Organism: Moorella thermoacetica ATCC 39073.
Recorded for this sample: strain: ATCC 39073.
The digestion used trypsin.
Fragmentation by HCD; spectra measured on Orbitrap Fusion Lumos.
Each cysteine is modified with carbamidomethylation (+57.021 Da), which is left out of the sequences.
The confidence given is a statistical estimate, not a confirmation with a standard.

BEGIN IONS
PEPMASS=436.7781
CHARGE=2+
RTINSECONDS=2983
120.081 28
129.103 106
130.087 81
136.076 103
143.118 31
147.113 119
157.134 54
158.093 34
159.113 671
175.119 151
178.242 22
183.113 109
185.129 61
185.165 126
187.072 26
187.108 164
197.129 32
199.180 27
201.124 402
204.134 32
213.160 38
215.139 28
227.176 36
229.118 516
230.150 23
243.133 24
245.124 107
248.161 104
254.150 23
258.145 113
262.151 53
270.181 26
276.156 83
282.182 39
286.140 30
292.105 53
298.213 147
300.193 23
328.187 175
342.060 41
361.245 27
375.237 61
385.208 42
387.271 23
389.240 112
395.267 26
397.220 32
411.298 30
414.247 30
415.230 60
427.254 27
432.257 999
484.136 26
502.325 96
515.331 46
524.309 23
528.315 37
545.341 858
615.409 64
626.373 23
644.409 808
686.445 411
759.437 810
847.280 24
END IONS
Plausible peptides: {"SVALLLEK": "99%"}
Formula: C40H73N9O12
Theoretical neutral mass: 871.5379 Da
Precursor mass error: +4.3 ppm
Bonds covered: 6 of 7
Stretches of unproven order: S1-V2
Peaks accounted for: 129.103 is y1-H2O | 130.087 is y1-NH3 | 147.113 is y1 | 159.113 is a2 | 187.108 is b2 | 230.150 is a3 | 258.145 is b3 | 276.156 is y2 | 298.213 is internal-ALL | 389.240 is y3 | 411.298 is internal-ALLL | 502.325 is y4 | 615.409 is y5 | 686.445 is y6
Apparently also in the isolation window: IDVIGISR/2 at m/z 436.76, with 175.119 is y1 | 229.118 is b2 | 262.151 is y2 | 328.187 is b3 | 375.237 is y3 | 432.257 is y4 | 545.341 is y5 | 644.409 is y6 | 759.437 is y7